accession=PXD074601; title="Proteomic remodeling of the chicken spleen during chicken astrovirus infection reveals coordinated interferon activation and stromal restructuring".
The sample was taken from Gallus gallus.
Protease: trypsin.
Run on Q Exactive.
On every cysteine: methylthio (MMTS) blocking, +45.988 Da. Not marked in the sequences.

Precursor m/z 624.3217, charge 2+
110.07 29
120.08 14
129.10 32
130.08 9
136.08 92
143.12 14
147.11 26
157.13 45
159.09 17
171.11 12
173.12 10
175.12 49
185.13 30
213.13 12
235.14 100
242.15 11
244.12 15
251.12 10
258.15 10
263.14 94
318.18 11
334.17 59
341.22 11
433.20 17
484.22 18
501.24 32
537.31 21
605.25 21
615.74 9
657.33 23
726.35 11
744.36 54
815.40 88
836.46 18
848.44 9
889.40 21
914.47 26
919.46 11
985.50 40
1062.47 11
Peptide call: VYAVASGVPNDR, secure
Monoisotopic mass: 1246.6306 Da; Share of listed intensity explained: 64%; Cleavages seen: 7 of 11
Interpreted peaks: 175.12 is y1, 501.24 is y4, 657.33 is y6, 744.36 is y7, 815.40 is y8, 914.47 is y9, 985.50 is y10, 263.14 is b2, 334.17 is b3, 484.22 is y4-17, 726.35 is y7-18, 235.14 is a2, 143.12 is internal AV-28, 171.11 is internal AV, 242.15 is internal AVA, 258.15 is internal VAS, 136.08 is immonium Y